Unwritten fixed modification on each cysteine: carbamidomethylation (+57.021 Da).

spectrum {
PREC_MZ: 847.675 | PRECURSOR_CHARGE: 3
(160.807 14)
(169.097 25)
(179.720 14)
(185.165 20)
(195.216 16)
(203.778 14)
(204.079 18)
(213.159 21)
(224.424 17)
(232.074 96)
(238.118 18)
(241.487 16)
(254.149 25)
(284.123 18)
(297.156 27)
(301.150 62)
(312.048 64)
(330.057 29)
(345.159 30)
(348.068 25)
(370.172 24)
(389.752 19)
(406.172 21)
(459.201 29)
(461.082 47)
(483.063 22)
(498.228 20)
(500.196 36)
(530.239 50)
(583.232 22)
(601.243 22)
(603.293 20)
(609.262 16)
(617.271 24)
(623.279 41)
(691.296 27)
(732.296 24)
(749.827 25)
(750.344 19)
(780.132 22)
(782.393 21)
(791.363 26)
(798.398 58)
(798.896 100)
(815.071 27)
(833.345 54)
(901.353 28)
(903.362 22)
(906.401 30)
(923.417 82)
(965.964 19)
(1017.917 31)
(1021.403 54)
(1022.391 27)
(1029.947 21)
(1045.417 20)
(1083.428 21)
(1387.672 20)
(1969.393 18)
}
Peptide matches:
#1 ACINASDTPDATDTSPAQEQS[+79.9663]PAN 99%
Monoisotopic mass: 2540.0010 Da
Precursor neutral mass: 2540.003 Da
Assigned peaks: a2+ 204.079, b2+ 232.074, y3-NH3+ 284.123, int(PAQ) 297.156, y3+ 301.150, b3+ 345.159, y4-H3PO4+ 370.172, b4+ 459.201, y5-H3PO4+ 498.228, int(PDATD) 500.196, b5+ 530.239, int(PDATDT) 601.243, b6+ 617.271, b7+ 732.296, b8+ 833.345, y9-H3PO4+ 923.417, y9+ 1021.403, y9+ 13C 1022.391, b10+ 1045.417

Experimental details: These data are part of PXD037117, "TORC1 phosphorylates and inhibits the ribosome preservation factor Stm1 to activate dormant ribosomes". Species in the dataset: Saccharomyces cerevisiae and Homo sapiens. Experimental condition: extract: phosphopeptides (Fe(III)-IMAC enrichment). Measured on Orbitrap Fusion Lumos.